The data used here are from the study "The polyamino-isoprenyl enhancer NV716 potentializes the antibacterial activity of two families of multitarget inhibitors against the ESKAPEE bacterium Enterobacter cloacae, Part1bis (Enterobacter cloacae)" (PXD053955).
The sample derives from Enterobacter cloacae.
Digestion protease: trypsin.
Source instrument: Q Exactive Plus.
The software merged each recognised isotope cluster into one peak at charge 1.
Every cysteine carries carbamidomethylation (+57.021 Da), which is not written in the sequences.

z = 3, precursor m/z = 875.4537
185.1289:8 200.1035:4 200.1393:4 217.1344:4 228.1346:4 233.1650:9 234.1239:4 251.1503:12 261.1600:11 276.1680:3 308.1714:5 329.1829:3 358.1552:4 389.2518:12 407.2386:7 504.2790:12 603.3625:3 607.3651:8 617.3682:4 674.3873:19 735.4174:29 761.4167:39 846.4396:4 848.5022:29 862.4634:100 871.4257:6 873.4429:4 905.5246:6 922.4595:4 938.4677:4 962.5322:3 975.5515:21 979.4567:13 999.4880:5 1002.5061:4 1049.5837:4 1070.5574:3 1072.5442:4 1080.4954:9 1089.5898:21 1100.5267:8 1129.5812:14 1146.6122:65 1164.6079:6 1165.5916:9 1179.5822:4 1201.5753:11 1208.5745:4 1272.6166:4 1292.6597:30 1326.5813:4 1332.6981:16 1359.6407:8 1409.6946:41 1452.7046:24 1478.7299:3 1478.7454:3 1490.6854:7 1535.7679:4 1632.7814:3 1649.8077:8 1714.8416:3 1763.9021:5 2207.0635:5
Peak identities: y_8 = 862.4634 | y_11 = 1146.6122 | y_7 = 761.4167 | b_13 = 1292.6597 | b_8 = 848.5022 | b_7 = 735.4174 | y_9 = 975.5515 | y_10 = 1089.5898 | y_6 = 674.3873 | y_12 = 1332.6981 | y_11-NH3 = 1129.5812 | b_2 = 251.1503 | y_4 = 504.2790 | y_3 = 389.2518 | b_6 = 607.3651 | b_16 = 1649.8077 | b_4 = 407.2386 | b_12 = 1164.6079 | b_9 = 905.5246 | b_3 = 308.1714 | b_15 = 1535.7679 | b_11 = 1049.5837 | internal NI = 228.1346 | y_5 = 617.3682 | internal WGN = 358.1552 | b_17-NH3++ = 873.4429 | internal NI-CO = 200.1393 | y_2 = 276.1680 | b_16-NH3 = 1632.7814 | b_14 = 1478.7454 | b_10 = 962.5322 | y_6-NH3++ = 329.1829
Peptide matches:
#1 LHGVSLQIGGSDQWGNITSGIDLTR | 99%
Elemental formula: C113H182N34O38
Precursor mass error: +1.5 ppm
Backbone bonds with an ion: 21 of 24
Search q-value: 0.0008
Protein: Tyrosine--tRNA ligase (tyrS, A0AB37VG51)
Species: Enterobacter cloacae
Precursor neutral mass: 2623.339 Da
Stretches of unproven order: L1-H2, S5-L6, T24-R25